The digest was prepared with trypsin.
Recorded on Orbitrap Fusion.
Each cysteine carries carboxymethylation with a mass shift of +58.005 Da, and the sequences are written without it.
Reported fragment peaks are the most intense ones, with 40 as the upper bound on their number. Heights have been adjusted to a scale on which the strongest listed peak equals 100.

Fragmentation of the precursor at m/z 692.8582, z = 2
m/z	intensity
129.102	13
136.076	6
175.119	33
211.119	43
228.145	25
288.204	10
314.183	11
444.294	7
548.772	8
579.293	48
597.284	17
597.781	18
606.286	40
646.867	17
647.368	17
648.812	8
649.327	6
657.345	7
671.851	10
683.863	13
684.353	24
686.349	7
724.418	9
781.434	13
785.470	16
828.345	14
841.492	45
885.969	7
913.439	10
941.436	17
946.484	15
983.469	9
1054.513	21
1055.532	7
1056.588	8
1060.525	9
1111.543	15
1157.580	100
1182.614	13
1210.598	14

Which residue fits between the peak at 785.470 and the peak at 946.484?
Observed difference: 161.014. Matching residue: cysteine (C) with carboxymethylation. Residue mass: 161.015.

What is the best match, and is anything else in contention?
ARPNCGGNLLGVR
How sure: secure

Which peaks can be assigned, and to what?
175.119 y1; 211.119 b2-NH3; 228.145 b2; 314.183 y3-NH3; 444.294 y4; 579.293 y11++; 597.284 b12-NH3++; 597.781 b12-NH3++ iso1; 657.345 y12++; 683.863 parent-H2O++; 684.353 parent-NH3++; 785.470 y8; 828.345 b8; 913.439 a9; 941.436 b9; 946.484 y9; 1054.513 b10; 1060.525 y10; 1111.543 b11; 1157.580 y11; 1182.614 a12; 1210.598 b12

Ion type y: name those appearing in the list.
y1, y4, y8, y9, y10, y11 and y12.

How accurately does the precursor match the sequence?
That is an error of -1.6 ppm, since the calculated m/z is 692.8593.